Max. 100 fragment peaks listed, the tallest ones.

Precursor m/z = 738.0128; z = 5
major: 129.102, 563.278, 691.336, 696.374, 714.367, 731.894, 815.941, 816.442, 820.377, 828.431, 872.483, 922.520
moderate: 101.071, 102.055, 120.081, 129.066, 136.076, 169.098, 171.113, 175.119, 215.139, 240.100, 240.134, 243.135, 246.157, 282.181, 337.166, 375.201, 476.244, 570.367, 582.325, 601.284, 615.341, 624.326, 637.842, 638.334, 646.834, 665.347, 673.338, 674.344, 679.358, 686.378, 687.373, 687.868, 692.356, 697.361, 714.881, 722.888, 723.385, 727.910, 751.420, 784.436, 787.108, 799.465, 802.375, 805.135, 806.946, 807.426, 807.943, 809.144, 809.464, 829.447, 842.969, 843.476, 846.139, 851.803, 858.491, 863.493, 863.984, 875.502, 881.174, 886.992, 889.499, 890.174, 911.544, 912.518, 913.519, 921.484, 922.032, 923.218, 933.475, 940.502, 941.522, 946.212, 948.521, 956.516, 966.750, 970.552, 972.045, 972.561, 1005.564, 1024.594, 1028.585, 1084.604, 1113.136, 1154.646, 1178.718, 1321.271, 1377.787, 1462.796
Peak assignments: 101.071 [a1], 102.055 [imm. E], 120.081 [imm. F], 136.076 [imm. Y], 169.098 [internal AP], 171.113 [internal VA], 175.119 [y1], 215.139 [internal LE-CO], 240.134 [b2-NH3], 243.135 [internal LE], 246.157 [y2], 282.181 [internal PAI], 337.166 [y6-H2O²⁺], 375.201 [y3], 476.244 [y4], 563.278 [y5], 615.341 [y17³⁺], 637.842 [y11²⁺], 638.334 [b11-NH3²⁺], 646.834 [b11²⁺], 673.338 [y6-H2O], 687.373 [y12²⁺], 687.868 [b12-NH3²⁺], 691.336 [y6], 696.374 [b12²⁺], 722.888 [b13-H2O²⁺], 723.385 [b13-NH3²⁺], 731.894 [b13²⁺], 751.420 [y13²⁺], 802.375 [y7-H2O], 806.946 [b15-H2O²⁺], 807.426 [b15-NH3²⁺], 807.943 [y14²⁺], 815.941 [b15²⁺], 816.442 [b15²⁺ M+1], 820.377 [y7], 842.969 [y15-NH3²⁺], 843.476 [y15-NH3²⁺ M+1], 863.984 [b16-NH3²⁺], 872.483 [b16²⁺], 886.992 [y16²⁺], 913.519 [b17-NH3²⁺], 922.032 [b17²⁺], 922.520 [y17²⁺], 933.475 [y8], 948.521 [b18-H2O²⁺], 972.045 [y18²⁺], 1028.585 [y19²⁺], 1084.604 [b21-NH3²⁺], 1462.796 [b13]
Peptide matches:
- QKARPYLFSNSVAPAIVAASIKVLDLLEQSTEAR, probability 99%
Molecular formula: C165H273N45O50; Theoretical neutral mass: 3685.0203 Da; Share of listed intensity explained: 60%; Cleavages seen: 19 of 33; Protein match: 2-amino-3-ketobutyrate coenzyme A ligase (kbl, B2ULD3); Protein positions: 267-300; Protein's organism: Akkermansia muciniphila; Neutral mass: 3685.028 Da; Residues the ladder does not order: Q1-S11, P14-A15, A19-S20, L24-L26

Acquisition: Species of origin: Akkermansia muciniphila ATCC BAA-835. Experimental condition: strain: MucT (ATCC BAA-835); material: cells; medium: basal medium; treatment: vehicle control; time: 12 h. Proteins were subjected to digestion with trypsin. Fragmentation was carried out by HCD, with Orbitrap Exploris 480 as the instrument.